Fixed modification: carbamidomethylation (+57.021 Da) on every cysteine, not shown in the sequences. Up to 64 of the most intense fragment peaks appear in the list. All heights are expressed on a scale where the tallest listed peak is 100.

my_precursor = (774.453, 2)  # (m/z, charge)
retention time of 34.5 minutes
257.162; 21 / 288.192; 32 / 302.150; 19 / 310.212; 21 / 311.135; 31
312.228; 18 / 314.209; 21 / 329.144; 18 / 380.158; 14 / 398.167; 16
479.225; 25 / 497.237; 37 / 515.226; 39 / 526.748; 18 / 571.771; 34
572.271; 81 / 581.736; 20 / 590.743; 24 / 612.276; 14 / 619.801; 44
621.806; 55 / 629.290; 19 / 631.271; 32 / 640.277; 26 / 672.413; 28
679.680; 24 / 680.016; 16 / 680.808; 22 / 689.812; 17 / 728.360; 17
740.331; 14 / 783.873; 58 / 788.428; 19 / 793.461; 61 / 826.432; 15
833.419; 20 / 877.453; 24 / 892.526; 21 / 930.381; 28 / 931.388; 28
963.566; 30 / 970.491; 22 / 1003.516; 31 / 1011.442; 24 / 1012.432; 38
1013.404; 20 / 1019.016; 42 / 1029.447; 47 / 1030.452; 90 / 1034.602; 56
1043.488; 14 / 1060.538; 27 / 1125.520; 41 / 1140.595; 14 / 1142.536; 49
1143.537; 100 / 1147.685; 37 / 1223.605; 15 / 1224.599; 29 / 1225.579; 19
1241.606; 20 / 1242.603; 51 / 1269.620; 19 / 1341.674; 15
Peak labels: y7 at 793.46 | y8 at 892.53 | y9 at 963.57 | y10 at 1034.60 | y11 at 1147.69 | y13 2+ at 672.41 | b3 at 302.15
Candidate: GFPVLAAVPHIIEGK
Certainty: probable, 85%
PTMs: none
Formula: C74H118N18O18
Share of listed intensity explained: 13%
Protein: NADH-quinone oxidoreductase subunit D (nuoD, Q1D8S7)
Protein positions: 380-394
Protein's organism: Myxococcus xanthus
Termini: one end was not made by the enzyme
Residues the ladder does not order: G1-F2, P9-K15

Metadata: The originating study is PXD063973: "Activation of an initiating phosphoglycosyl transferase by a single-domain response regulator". Taxon: Myxococcus xanthus DK 1622. Recorded for this sample: strain: DK1622 background; material: cells. Protein cleavage by trypsin. MS/MS on Orbitrap Exploris 480, fragmentation by HCD.